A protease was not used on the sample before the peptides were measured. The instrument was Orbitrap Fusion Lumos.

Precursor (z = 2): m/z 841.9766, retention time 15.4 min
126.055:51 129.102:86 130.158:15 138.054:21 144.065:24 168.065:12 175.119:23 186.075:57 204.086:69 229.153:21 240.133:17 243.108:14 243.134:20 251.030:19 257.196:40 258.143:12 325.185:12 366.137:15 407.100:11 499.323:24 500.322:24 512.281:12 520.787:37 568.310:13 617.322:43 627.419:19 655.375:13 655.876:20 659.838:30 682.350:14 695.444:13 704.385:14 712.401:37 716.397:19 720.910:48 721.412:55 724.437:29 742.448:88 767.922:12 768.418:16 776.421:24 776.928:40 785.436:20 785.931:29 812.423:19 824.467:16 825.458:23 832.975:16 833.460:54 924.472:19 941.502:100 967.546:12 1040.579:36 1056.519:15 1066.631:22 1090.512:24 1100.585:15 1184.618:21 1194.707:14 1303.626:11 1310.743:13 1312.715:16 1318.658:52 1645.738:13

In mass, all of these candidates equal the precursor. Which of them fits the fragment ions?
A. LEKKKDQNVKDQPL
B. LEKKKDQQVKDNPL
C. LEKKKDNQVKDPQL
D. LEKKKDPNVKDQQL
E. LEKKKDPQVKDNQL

E - LEKKKDPQVKDNQL.

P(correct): 0.99
What each peak is: 240.133 internal EK-H2O | 243.108 internal NQ | 243.134 b2 | 257.196 internal KK | 258.143 internal EK | 325.185 internal PQV | 499.323 b4 | 568.310 internal PQVKD | 617.322 y5 | 627.419 b5 | 655.375 b11++ | 682.350 internal PQVKDN | 712.401 b12++ | 716.397 y6 | 720.910 y12++ | 721.412 y12++ isotope | 724.437 b6-H2O | 742.448 b6 | 767.922 b13-NH3++ | 768.418 b13-NH3++ isotope | 776.421 b13++ | 776.928 y13-NH3++ | 785.436 y13++ | 785.931 y13++ isotope | 832.975 prec-H2O++ | 833.460 prec-NH3++ | 924.472 y8-NH3 | 941.502 y8 | 967.546 b8 | 1056.519 y9 | 1066.631 b9 | 1184.618 y10 | 1194.707 b10 | 1312.715 y11